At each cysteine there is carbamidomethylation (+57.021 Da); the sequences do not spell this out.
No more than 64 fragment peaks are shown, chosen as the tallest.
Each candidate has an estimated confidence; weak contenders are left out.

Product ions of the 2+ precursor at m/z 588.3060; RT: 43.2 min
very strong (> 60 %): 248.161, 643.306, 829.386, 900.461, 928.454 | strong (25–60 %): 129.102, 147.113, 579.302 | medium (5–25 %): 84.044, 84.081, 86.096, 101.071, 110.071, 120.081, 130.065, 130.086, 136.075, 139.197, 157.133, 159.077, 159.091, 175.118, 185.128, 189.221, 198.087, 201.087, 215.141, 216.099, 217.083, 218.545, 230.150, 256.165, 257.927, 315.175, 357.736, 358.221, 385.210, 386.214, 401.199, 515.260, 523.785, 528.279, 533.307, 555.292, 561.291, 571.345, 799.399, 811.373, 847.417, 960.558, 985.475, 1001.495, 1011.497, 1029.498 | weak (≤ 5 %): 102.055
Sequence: ERLEDWVTK, 99%
Molecular formula: C52H82N14O17
Theoretical neutral mass: 1174.5982 Da
Backbone bonds with an ion: 6 of 8
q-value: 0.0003
Species: Toxoplasma gondii
Observed mass: 1174.597 Da
Stretches of unproven order: R2-E4
Fragment ions: b6 = 829.386, b5 = 643.306, b7 = 928.454, y2 = 248.161, a7 = 900.461, y1 = 147.113, y1-H2O = 129.102, p-H2O 2+ = 579.302, b8 = 1029.498, imm(L/I) = 86.096, y2-H2O = 230.150, imm(W) = 159.091, y1-NH3 = 130.086, y4 = 533.307, y8 2+ = 523.785, b8-H2O = 1011.497, imm(K-NH3) = 84.081, b4 = 528.279, b6-H2O = 811.373, b8 2+ = 515.260, imm(E-H2O) = 84.044, a1 = 102.055

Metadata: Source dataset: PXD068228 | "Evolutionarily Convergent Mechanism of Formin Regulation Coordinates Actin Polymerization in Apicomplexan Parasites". Sample species: Toxoplasma gondii ME49. The sample: strain: ME49; extract: in-gel tryptic digest. The digesting enzyme was trypsin. Acquired on Orbitrap Eclipse.